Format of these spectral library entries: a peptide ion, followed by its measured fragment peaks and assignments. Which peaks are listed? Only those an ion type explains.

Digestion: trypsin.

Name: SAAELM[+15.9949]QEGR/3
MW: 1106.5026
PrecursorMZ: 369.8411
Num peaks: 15
86.097 150 imm. L/I
101.070 127 imm. Q
131.082 369 a2+
159.079 319 b2+
230.115 213 b3+
232.139 483 y2+
359.158 302 b4+
361.177 365 y3+
472.213 390 y4-NH3+
472.249 479 b5+
489.236 999 y4+
572.282 186 y5-CH4SO+
619.263 149 b6+
636.278 143 y5+
949.446 241 y8+
Certainty: 0.99